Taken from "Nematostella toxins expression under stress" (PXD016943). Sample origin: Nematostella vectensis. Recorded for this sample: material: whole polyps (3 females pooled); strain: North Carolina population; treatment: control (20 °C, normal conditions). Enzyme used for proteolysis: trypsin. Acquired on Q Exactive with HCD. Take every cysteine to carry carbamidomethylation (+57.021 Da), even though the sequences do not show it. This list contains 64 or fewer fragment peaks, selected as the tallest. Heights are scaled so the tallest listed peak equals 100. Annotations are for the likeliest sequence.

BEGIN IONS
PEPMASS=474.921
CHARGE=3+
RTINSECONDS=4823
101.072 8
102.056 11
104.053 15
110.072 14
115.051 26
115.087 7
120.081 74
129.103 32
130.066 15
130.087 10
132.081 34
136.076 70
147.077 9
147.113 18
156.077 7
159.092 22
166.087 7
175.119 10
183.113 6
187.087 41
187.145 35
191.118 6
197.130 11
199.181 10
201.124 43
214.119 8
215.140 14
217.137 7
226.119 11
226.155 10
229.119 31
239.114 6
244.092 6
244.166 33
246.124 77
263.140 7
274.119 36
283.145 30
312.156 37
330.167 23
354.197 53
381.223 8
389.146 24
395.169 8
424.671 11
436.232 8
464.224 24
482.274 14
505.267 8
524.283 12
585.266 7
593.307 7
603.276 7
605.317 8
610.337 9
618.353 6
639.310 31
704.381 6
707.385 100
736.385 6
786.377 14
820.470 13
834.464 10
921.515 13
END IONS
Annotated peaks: 147.113 [y1]; 244.166 [y2]; 381.223 [y3]; 191.118 [y3++]; 482.274 [y4]; 610.337 [y5]; 707.385 [y6]; 354.197 [y6++]; 820.470 [y7]; 921.515 [y8]; 274.119 [b2]; 389.146 [b3]; 603.276 [b5]; 129.103 [y1-H2O]; 130.087 [y1-NH3]; 226.155 [y2-H2O]; 593.307 [y5-NH3]; 585.266 [b5-H2O]; 246.124 [a2]; 312.156 [internal-DLT-H2O]; 330.167 [internal-DLT]; 464.224 [internal-PQTH]; 101.072 [imm Q]; 110.072 [imm H]; 159.092 [imm W]
Sequences that fit: {"SWDLTLPQTHPK": 0.99}
Elemental formula: C65H99N17O19
Intensity explained: 47%
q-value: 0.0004
From protein: Phosphoglucomutase-2 (NEMVEDRAFT_v1g163252, A7RVP4)
Protein's organism: Nematostella vectensis
Observed mass: 1421.741 Da
Order not fixed by the main ion series: S1-W2